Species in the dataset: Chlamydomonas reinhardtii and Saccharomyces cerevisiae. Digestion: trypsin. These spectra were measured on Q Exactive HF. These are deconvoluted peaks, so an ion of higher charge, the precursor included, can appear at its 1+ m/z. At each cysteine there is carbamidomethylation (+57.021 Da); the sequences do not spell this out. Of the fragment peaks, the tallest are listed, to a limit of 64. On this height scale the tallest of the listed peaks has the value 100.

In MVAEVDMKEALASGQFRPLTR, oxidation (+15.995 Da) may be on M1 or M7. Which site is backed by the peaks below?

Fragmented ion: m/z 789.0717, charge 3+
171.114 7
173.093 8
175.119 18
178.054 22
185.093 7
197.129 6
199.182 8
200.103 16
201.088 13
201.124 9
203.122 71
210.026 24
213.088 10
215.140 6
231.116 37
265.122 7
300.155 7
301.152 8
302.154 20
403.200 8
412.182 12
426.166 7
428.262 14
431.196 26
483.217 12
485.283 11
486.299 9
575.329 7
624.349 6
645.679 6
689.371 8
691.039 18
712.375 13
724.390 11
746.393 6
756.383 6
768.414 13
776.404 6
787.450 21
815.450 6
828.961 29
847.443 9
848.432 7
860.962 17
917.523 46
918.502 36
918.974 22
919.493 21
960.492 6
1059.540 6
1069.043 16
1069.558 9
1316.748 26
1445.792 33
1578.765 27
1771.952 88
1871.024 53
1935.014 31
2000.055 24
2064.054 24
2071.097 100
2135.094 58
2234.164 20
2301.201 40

The residue carrying it is M7: MVAEVDM(+15.99)KEALASGQFRPLTR. What is seen for b2+ at 231.116, y17+ at 1935.014 and y19+ at 2135.094 fits M7 and does not fit M1.

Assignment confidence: 99%
Labelled peaks: 175.119 y1+, 203.122 a2+, 231.116 b2+, 300.155 int VAE, 302.154 b3+, 403.200 a4+, 431.196 b4+, 486.299 y4+, 787.450 y14++, 828.961 y15-CH4SO++, 860.962 y15++, 1059.540 y19-NH3++, 1316.748 y12+, 1445.792 y13+, 1771.952 y16-CH4SO+, 1871.024 y17-CH4SO+, 1935.014 y17+, 2000.055 y18-CH4SO+, 2064.054 y18+, 2071.097 y19-CH4SO+, 2135.094 y19+, 2234.164 y20+